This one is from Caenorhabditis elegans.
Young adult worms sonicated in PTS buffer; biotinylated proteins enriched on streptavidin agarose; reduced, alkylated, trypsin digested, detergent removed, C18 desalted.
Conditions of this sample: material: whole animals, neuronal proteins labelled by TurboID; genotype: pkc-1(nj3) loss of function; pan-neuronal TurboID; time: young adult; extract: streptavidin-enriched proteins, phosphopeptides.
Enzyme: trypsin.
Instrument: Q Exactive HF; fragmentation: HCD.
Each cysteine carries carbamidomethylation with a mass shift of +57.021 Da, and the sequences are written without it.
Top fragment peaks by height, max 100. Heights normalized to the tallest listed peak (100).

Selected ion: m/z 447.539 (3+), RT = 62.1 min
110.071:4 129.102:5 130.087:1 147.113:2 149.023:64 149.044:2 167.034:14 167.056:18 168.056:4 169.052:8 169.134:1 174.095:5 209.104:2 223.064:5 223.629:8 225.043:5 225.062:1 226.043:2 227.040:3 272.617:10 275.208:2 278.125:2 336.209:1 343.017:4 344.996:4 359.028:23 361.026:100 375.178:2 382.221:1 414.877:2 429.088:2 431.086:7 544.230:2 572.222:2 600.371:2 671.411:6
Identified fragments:
m/z 147.113: y1 +K
m/z 275.208: y2 +K
m/z 209.104: b2 +HA
m/z 572.222: b5 +S[Phospho]PV
m/z 129.102: y1-H2O
m/z 130.087: y1-NH3
m/z 600.371: y5-H3PO4
m/z 671.411: y6-H3PO4
m/z 336.209: y6-H3PO4++
m/z 278.125: b3-H3PO4
m/z 375.178: b4-H3PO4
m/z 544.230: a5
m/z 414.877: precursor-H3PO4+++
m/z 110.071: imm H
Top candidate: HAS[Phospho]PVAT[Phospho]LEKK (90%)
Cleavages seen: 4 of 10; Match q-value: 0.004; Protein: Moesin/ezrin/radixin homolog 1 (frm-1, G5EEG8)